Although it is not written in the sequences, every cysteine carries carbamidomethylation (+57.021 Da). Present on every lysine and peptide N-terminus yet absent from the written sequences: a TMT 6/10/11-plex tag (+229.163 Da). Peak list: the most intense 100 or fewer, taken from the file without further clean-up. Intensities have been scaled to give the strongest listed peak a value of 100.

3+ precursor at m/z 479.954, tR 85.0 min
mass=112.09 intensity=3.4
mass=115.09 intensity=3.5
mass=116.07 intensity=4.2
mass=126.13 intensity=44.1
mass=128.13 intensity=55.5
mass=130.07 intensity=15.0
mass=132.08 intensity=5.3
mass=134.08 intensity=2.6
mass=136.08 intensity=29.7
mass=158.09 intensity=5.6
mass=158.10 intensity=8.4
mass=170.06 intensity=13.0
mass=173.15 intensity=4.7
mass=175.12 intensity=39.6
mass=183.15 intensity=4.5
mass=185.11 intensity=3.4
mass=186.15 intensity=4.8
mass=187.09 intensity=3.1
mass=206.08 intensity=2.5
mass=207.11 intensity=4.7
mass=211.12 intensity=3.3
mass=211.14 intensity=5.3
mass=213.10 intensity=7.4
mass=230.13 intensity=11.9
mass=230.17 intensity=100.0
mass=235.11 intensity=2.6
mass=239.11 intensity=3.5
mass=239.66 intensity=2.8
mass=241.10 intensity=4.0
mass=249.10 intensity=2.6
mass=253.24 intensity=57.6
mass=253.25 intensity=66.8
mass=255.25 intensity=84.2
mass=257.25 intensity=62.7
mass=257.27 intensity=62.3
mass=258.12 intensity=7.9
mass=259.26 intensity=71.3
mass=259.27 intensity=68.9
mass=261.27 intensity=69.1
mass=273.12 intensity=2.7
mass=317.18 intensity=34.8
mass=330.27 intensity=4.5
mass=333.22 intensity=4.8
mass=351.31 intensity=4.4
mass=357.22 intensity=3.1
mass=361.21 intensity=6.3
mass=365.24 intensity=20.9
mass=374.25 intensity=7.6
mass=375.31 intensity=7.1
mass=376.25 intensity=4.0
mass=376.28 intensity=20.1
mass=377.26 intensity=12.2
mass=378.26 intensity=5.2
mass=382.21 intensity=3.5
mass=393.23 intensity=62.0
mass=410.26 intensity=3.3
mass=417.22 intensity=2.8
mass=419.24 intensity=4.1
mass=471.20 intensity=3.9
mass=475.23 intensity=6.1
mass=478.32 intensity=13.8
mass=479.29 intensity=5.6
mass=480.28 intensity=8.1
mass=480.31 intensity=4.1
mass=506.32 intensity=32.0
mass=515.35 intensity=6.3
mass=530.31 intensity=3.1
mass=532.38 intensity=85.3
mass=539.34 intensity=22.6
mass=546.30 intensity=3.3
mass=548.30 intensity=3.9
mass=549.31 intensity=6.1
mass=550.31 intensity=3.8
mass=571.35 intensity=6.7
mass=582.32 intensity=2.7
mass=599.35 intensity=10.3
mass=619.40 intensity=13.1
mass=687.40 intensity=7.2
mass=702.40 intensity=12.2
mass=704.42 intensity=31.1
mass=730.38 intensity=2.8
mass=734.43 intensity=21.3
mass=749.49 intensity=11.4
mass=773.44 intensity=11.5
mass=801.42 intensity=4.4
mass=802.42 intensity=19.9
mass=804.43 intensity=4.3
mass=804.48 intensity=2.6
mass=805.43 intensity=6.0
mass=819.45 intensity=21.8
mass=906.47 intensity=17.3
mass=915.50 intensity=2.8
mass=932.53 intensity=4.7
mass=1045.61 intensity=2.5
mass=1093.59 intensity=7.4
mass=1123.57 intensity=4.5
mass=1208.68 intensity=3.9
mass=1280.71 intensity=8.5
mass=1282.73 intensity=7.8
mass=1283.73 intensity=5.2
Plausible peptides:
1. YILN[Deamidated]GDKR (0.99)
Intensity explained: 40% | Residues the ladder does not order: G5-D6
Annotated peaks: 175.12 [y1], 532.38 [y2], 704.42 [y4], 819.45 [y5], 932.53 [y6], 1045.61 [y7], 393.23 [b1], 506.32 [b2], 619.40 [b3], 734.43 [b4], 906.47 [b6], 158.09 [y1-NH3], 515.35 [y2-NH3], 687.40 [y4-NH3], 802.42 [y5-NH3], 915.50 [y6-NH3], 773.44 [b5-H2O], 365.24 [a1], 478.32 [a2], 530.31 [int(GDK)], 112.09 [imm(R-NH3)], 136.08 [imm(Y)], 230.17 [whole tag], 126.13 [tag reporter], 128.13 [tag reporter]

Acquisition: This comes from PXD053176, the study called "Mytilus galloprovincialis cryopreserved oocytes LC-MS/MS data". The sample was obtained from Mytilus galloprovincialis. The sample: material: oocytes; multiplexed conditions: seawater control, DMSO 1.5 M, ethylene glycol 1.5 M, each cryoprotectant with flash freezing or monitored slow freezing; fraction: 4. Protein digestion was performed with trypsin. The instrument used was LTQ Orbitrap Elite.